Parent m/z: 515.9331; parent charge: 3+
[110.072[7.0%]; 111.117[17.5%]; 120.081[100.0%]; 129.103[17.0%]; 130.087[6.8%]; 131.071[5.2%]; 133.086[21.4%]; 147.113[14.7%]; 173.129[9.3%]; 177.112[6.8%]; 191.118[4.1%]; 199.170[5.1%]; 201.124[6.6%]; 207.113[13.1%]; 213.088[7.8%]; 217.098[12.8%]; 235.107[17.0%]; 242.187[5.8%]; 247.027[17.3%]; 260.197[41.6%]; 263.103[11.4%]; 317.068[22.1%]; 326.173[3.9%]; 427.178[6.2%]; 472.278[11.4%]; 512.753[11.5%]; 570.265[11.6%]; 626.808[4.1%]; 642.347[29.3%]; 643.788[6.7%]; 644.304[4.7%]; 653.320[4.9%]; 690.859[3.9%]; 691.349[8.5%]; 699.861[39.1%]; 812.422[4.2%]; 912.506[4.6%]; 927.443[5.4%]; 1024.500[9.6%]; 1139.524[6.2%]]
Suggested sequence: FDGNSLFRHPDIK
ID confidence: 99%
Modifications: none | Molecular formula: C70H104N20O20 | Theoretical neutral mass: 1544.7736 Da | Explained intensity: 62% | Bond coverage: 6 of 12 | Protein's organism: Caulobacter vibrioides | Residues the ladder does not order: G3-L6, F7-H9, P10-D11
Matched peaks:
* 110.072 = immonium H
* 120.081 = immonium F
* 129.103 = y1-18
* 130.087 = y1-17
* 147.113 = y1
* 173.129 = int. SL-28
* 201.124 = int. SL
* 213.088 = int. PD
* 235.107 = a2
* 242.187 = y2-18
* 260.197 = y2
* 263.103 = b2
* 326.173 = int. PDI
* 472.278 = y4
* 642.347 = y11^2
* 690.859 = y12-18^2
* 699.861 = y12^2
* 912.506 = y7

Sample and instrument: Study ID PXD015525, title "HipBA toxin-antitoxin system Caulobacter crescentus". The sample analysed here came from Caulobacter vibrioides NA1000. The study examines three hipBA toxin-antitoxin modules in Caulobacter crescentus and their role in antibiotic persistence and phosphorylation of aminoacyl-tRNA synthetases. These runs are an initial phosphoproteome of unstressed wild-type NA1000 in exponential growth, analysed as strong cation exchange fractions enriched for phosphopeptides. The sample: strain: NA1000; material: cells; genotype: wild type; time: exponential phase; medium: PYE; extract: SCX fraction, IMAC phosphopeptide enrichment. The enzyme used for digestion was trypsin. Instrument and fragmentation method: Q Exactive, HCD.